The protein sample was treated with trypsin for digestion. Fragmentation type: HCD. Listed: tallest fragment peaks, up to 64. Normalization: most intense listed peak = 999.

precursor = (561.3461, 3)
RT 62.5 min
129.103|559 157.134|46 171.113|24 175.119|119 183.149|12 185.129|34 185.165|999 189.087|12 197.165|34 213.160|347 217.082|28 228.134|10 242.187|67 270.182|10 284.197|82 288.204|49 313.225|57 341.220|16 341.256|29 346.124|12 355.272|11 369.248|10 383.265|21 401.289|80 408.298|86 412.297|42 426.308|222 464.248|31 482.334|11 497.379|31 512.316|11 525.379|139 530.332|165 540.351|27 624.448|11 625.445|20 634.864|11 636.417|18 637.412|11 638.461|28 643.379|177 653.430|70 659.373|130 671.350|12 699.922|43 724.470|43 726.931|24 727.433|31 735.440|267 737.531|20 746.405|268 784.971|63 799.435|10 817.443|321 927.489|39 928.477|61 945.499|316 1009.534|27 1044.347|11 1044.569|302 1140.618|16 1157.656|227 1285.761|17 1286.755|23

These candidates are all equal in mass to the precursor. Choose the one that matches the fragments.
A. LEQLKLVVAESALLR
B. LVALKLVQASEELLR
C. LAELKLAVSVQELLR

Candidate B. Compare the matched b and y ions: 4 for A, 20 for B and 6 for C.

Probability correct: 0.99
Interpreted peaks: 175.119 [y1], 288.204 [y2], 401.289 [y3], 530.332 [y4], 659.373 [y5], 746.405 [y6], 817.443 [y7], 945.499 [y8], 1044.569 [y9], 1157.656 [y10], 1285.761 [y11], 643.379 [y11(2+)], 699.922 [y12(2+)], 735.440 [y13(2+)], 784.971 [y14(2+)], 213.160 [b2], 284.197 [b3], 525.379 [b5], 638.461 [b6], 737.531 [b7], 512.316 [y4-H2O], 799.435 [y7-H2O], 927.489 [y8-H2O], 928.477 [y8-NH3], 464.248 [y8-H2O(2+)], 1140.618 [y10-NH3], 634.864 [y11-NH3(2+)], 726.931 [y13-NH3(2+)], 185.165 [a2], 497.379 [a5], 157.134 [int. AL-CO], 171.113 [int. VA], 185.129 [int. AL], 189.087 [int. SE-CO], 217.082 [int. SE], 228.134 [int. VQ], 242.187 [int. LK], 313.225 [int. ALK], 341.220 [int. LVQ], 341.256 [int. KLV], 346.124 [int. SEE], 355.272 [int. LKL], 426.308 [int. ALKL], 727.433 [y13-NH3(2+)+i], 1286.755 [y11+i]